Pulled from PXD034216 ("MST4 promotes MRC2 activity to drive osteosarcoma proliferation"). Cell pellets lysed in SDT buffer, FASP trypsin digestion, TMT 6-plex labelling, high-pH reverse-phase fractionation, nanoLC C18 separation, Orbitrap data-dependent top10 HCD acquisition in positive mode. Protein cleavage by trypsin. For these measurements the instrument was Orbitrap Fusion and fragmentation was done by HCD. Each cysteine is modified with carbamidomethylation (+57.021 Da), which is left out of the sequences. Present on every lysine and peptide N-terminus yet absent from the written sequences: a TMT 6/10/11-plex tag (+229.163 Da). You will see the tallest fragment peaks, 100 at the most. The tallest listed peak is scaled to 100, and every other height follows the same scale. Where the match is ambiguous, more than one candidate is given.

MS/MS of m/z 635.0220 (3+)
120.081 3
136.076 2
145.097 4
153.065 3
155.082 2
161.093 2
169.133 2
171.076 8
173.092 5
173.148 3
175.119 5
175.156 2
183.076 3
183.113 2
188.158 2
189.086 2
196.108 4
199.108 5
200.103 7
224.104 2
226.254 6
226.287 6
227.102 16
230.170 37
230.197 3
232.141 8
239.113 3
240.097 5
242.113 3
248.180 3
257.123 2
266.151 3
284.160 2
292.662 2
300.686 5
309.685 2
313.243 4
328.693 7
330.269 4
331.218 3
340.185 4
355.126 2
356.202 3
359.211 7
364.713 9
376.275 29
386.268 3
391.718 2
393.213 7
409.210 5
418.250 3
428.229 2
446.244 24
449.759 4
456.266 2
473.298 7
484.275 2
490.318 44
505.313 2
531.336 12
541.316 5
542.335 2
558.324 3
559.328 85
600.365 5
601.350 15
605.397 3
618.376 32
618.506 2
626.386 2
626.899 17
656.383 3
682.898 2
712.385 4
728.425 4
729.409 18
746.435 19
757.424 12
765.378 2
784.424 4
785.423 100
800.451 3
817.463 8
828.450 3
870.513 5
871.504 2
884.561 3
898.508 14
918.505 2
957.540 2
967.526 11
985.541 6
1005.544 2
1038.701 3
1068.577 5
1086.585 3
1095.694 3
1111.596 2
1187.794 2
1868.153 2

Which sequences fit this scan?
ESLPELSTAQQNK
ID confidence: 99%
Also possible: -

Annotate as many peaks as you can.
int. TA-CO 145.10
int. TA-H2O 155.08
int. ST-CO 161.09
int. ST-H2O 171.08
int. TA 173.09
int. ST 189.09
int. PE-CO 199.11
int. AQ 200.10
int. PE 227.10
tag ion 230.17
int. QQ 257.12
a(1) 331.22
int. LPE 340.19
b(1) 359.21
y(1) 376.28
a(2) 418.25
b(2)-H2O 428.23
b(2) 446.24
y(2) 490.32
a(3) 531.34
b(3)-H2O 541.32
b(3) 559.33
y(3)-H2O 600.37
y(3)-NH3 601.35
y(3) 618.38
b(4) 656.38
y(4)-H2O 728.43
y(11)²⁺ 729.41
y(4) 746.44
a(5) 757.42
b(5) 785.42
y(5)-NH3 800.45
a(6) 870.51
b(6) 898.51
a(7) 957.54
b(7)-H2O 967.53
b(7) 985.54
y(7) 1005.54
b(8)-H2O 1068.58
b(8) 1086.59

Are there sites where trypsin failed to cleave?
No site was missed.